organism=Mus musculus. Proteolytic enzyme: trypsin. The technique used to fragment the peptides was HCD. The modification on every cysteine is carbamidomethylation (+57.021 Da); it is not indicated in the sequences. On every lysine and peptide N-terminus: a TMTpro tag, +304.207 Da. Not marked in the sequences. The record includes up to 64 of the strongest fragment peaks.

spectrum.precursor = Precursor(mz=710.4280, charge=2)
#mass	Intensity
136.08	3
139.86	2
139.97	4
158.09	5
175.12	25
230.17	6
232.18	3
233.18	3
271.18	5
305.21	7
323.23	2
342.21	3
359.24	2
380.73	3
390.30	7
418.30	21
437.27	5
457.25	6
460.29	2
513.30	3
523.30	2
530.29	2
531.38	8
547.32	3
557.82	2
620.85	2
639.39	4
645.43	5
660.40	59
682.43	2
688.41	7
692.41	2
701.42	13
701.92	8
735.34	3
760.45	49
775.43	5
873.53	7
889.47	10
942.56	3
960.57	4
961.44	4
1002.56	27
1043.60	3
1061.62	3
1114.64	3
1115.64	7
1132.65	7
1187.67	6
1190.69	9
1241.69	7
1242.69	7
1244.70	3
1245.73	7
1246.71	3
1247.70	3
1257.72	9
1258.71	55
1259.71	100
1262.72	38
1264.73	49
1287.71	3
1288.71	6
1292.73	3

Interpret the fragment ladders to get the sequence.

The precursor's neutral mass is 1418.841 Da, given m/z 710.4280 and charge 2+.

From a start of water plus a proton (19.018), the y ions read from the C-terminal end:
y1 175.12: +156.10 = R
y3 359.24: +184.12 = possibly A + L/I
y4 460.29: +101.05 = T
y5 547.32: +87.03 = S
y6 660.40: +113.08 = L/I
y7 775.43: +115.03 = D
y8 889.47: +114.04 = N
y9 1002.56: +113.09 = L/I
Last y -> MH+ (whole peptide): 417.29 = L/I with the terminal +304.21

b series | from N-terminus | start H+ (1.007):
b1 418.30: +417.29 = L/I with the terminal +304.21
b2 531.38: +113.08 = L/I
b3 645.43: +114.05 = N
b4 760.45: +115.02 = D
b5 873.53: +113.08 = L/I
b6 960.57: +87.04 = S
b7 1061.62: +101.05 = T
b8 1132.65: +71.03 = A
b9 1245.73: +113.08 = L/I
What remains between the final b ion and the whole peptide (MH+, less water)? 156.11 = R

The matched sequence, LLNDISTALR, has a theoretical mass of 1418.842 Da. The mass differences alone cannot distinguish L from I.

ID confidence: almost certain
Fragment assignments:
175.12 → y1
359.24 → y3
460.29 → y4
547.32 → y5
660.40 → y6
775.43 → y7
889.47 → y8
1002.56 → y9
418.30 → b1
531.38 → b2
645.43 → b3
760.45 → b4
873.53 → b5
960.57 → b6
1061.62 → b7
1132.65 → b8
1245.73 → b9
158.09 → y1-NH3
271.18 → y2-NH3
342.21 → y3-NH3
530.29 → y5-NH3
942.56 → b6-H2O
1043.60 → b7-H2O
1114.64 → b8-H2O
390.30 → a1
701.42 → prec-H2O²⁺
701.92 → prec-NH3²⁺
305.21 → cleaved tag